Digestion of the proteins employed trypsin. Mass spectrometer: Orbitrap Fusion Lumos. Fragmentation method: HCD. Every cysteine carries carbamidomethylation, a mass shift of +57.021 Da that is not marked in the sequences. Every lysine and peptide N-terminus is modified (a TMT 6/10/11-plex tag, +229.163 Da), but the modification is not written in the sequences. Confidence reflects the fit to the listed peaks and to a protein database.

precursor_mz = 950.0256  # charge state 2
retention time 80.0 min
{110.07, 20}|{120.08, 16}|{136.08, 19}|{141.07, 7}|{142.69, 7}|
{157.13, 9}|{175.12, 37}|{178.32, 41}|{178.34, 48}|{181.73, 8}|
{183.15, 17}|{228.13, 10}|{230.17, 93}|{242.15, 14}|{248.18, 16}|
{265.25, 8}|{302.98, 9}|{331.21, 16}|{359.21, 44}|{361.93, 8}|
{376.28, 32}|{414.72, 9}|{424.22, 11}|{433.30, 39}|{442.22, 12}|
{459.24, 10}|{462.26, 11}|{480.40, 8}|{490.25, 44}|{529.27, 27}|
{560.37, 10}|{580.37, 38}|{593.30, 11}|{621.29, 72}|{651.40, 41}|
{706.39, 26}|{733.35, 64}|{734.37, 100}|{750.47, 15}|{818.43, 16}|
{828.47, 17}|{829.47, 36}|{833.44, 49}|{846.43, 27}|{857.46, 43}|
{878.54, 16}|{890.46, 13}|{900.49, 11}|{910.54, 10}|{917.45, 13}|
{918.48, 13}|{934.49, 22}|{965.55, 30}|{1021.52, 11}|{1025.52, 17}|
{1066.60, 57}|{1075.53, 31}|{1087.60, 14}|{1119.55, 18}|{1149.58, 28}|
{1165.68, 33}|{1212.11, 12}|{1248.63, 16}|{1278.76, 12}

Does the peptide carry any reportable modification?
No reportable modification.

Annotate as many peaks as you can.
y1 = 376.28; y2 = 433.30; y3 = 580.37; y4 = 651.40; y5 = 750.47; y7 = 878.54; y8 = 965.55; y9 = 1066.60; y10 = 1165.68; y11 = 1278.76; b1 = 359.21; b2 = 490.25; b3 = 621.29; b4 = 734.37; b5 = 833.44; b6 = 934.49; b7 = 1021.52; b9 = 1149.58; b10 = 1248.63; a1 = 331.21; a2 = 462.26; a3 = 593.30; a4 = 706.39; GAV internal = 228.13; AVA internal = 242.15; imm F = 120.08; tag ion = 230.17

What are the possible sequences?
{"EMMLVTSGAVAFGK": "almost certain"}